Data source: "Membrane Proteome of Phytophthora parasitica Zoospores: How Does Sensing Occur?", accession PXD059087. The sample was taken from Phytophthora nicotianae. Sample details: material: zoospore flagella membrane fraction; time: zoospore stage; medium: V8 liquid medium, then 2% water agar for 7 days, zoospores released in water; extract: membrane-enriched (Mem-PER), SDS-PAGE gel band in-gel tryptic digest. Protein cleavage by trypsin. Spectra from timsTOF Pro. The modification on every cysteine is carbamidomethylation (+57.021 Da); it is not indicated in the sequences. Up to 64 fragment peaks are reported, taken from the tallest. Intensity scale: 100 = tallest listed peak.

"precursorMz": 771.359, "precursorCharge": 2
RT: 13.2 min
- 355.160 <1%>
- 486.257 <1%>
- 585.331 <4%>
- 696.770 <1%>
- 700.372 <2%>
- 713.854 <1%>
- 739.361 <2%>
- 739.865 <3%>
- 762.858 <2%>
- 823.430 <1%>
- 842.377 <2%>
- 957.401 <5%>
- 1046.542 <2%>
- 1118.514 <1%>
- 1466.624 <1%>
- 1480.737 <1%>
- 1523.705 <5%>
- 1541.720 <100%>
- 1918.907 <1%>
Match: N(+0.98)KELVDAM(+15.99)EANYK (90%)
Modifications: deamidation on N1 and oxidation on M8
Cleavages seen: 5 of 12
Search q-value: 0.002
Order taken from the database: K2-L4, A7-A10, N11-K13
Identified fragments:
355.160 b3-18
486.257 b4
585.331 b5
713.854 y12(2+)
762.858 precursor-17(2+)
842.377 y7
957.401 y8
1118.514 b10
1541.720 precursor